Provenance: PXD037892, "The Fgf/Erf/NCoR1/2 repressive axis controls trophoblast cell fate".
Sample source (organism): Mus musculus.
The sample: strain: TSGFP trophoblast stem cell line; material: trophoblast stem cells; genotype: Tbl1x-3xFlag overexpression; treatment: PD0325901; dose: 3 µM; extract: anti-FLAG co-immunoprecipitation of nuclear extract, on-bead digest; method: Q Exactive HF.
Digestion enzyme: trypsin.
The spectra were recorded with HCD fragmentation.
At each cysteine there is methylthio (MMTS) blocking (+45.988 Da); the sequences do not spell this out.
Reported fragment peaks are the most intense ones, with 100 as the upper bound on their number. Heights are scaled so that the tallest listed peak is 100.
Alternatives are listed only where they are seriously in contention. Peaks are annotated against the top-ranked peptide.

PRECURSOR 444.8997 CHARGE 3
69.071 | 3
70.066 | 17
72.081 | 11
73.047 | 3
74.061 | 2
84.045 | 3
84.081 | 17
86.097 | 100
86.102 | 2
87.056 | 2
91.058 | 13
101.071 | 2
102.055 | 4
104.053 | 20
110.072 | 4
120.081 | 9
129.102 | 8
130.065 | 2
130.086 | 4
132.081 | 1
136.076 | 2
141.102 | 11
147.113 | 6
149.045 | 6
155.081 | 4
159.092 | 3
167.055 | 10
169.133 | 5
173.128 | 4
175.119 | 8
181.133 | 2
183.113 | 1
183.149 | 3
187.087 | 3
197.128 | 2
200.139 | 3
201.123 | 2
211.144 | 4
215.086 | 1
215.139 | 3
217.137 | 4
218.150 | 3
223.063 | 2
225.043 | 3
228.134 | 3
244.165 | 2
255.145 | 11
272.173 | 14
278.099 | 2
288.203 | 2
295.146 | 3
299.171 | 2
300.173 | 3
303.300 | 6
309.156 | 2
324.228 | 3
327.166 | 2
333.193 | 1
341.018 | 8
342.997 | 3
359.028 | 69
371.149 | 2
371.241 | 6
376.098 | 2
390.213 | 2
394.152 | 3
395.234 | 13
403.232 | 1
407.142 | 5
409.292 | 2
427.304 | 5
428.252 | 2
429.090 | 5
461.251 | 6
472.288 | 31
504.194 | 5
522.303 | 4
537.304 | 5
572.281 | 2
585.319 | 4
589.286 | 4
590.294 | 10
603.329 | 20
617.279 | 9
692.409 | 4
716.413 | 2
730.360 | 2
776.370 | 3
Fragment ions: 175.119 y1 +R; 272.173 y2 +P; 371.241 y3 +V; 472.288 y4 +T; 603.329 y5 +M; 716.413 y6 +I; 278.099 b2 +KC; 407.142 b3 +E; 504.194 b4 +P; 617.279 b5 +I; 730.360 b6 +I; 255.145 y2-NH3; 228.134 y4-NH3++; 585.319 y5-H2O; 589.286 a5; 169.133 int. VP-CO; 173.128 int. TV-CO; 183.113 int. TV-H2O; 183.149 int. PI-CO; 197.128 int. VP; 201.123 int. TV; 211.144 int. PI; 324.228 int. PII; 376.098 int. CEP; 70.066 imm(P); 72.081 imm(V); 74.061 imm(T); 84.045 imm(E-H2O); 84.081 imm(K-NH3); 86.097 imm(L/I); 102.055 imm(E); 104.053 imm(M)
Peptide matches: {"KCEPIIMTVPR": 0.99}
PTMs: only the fixed ones; Monoisotopic mass: 1331.6764 Da; Precursor mass error: +0.7 ppm; Share of listed intensity explained: 52%; Bonds covered: 9 of 10; Precursor neutral mass: 1331.677 Da; Stretches of unproven order: K1-C2